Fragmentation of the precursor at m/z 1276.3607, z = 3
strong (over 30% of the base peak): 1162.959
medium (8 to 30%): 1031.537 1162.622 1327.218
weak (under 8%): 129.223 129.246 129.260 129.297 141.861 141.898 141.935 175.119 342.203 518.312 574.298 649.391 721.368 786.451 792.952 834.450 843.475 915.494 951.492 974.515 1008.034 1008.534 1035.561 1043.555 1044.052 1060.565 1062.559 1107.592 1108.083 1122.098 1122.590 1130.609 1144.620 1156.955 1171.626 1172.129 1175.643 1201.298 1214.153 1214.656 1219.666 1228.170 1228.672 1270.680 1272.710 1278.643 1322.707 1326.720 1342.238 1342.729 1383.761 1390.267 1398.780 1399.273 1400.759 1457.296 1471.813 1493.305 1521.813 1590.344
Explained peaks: 175.119: y1, 342.203: b3, 518.312: y4, 574.298: PPLHE internal, 649.391: b6, 721.368: PPLHEF internal, 786.451: b7, 792.952: y14++, 843.475: y7, 915.494: b8, 974.515: y8, 1008.034: b17++, 1008.534: b17++ isotope, 1031.537: y9, 1062.559: b9, 1122.098: b19++, 1122.590: b19++ isotope, 1144.620: y10, 1162.622: y30+++, 1175.643: b10, 1214.153: b21++, 1214.656: b21++ isotope, 1270.680: p-NH3+++, 1272.710: b11, 1326.720: y23++, 1327.218: y23++ isotope, 1342.238: b23++, 1342.729: b23++ isotope, 1383.761: y12-NH3, 1390.267: b24-NH3++, 1398.780: b24++, 1399.273: b24++ isotope, 1400.759: b12, 1471.813: y13
Assignment: LLDPPLHEFLPQTKEQQLDLAQKIGMPVEVIMR, probability 99%
PTMs: none; Monoisotopic mass: 3826.0525 Da; Cleavages seen: 18 of 32; Protein's organism: Akkermansia muciniphila; Precursor neutral mass: 3826.060 Da

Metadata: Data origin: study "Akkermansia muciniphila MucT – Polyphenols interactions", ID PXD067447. The material is from Akkermansia muciniphila ATCC BAA-835. Sample conditions: strain: MucT (ATCC BAA-835); material: cells; medium: basal medium; treatment: vehicle control; time: 12 h. The proteins were cleaved with trypsin. For these measurements the instrument was Orbitrap Exploris 480 and fragmentation was done by HCD.